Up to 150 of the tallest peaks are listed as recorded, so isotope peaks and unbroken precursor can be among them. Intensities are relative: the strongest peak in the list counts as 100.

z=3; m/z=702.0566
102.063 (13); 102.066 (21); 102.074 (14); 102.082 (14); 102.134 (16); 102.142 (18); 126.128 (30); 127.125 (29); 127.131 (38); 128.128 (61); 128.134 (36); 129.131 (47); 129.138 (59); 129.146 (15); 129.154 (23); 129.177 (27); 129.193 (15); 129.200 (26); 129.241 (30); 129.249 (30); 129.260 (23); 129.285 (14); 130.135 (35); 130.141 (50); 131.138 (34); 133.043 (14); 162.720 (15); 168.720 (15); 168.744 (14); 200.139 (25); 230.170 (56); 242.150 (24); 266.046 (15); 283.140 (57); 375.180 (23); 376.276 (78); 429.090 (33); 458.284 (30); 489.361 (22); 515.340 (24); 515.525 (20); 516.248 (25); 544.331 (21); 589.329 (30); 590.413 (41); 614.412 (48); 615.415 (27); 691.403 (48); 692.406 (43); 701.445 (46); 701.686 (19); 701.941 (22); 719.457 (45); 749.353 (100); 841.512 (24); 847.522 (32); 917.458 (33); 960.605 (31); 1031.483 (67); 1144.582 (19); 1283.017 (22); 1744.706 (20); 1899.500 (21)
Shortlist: {"[+229.1629]-IDMC[+57.0215]PANILQETLK[+229.1629]": "99%"}
Formula: C86[13C]8H160N20[15N]2O27S2
Error: +0.3 ppm
Intensity explained: 59%
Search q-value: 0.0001
From protein: GTP-binding protein 1 (Gtpbp1, D2XV59)
Measured neutral mass: 2103.148 Da
Order taken from the database: I1-D2, P5-A6
Marked peaks: 376.276 -> y1, 489.361 -> y2, 590.413 -> y3, 719.457 -> y4, 847.522 -> y5, 960.605 -> y6, 458.284 -> b2, 589.329 -> b3, 749.353 -> b4, 917.458 -> b6, 1031.483 -> b7, 1144.582 -> b8, 701.445 -> y4-H2O, 242.150 -> internal-LQ, 283.140 -> internal-PAN, 133.043 -> imm. C(cam), 230.170 -> intact tag, 126.128 -> reporter ion, 127.125 -> reporter ion, 127.131 -> reporter ion, 128.128 -> reporter ion, 128.134 -> reporter ion, 129.131 -> reporter ion, 129.138 -> reporter ion, 129.146 -> reporter ion, 130.135 -> reporter ion, 130.141 -> reporter ion, 131.138 -> reporter ion

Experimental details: Source species: Rattus norvegicus. Recorded for this sample: strain: INS-1E; material: cell lysate; medium: Krebs-Ringer bicarbonate HEPES buffer; multiplexed conditions: high glucose 16.7 mM and low glucose 2.5 mM at 5, 30 and 60 min. The proteins were cleaved with trypsin. MS used: LTQ Orbitrap Elite.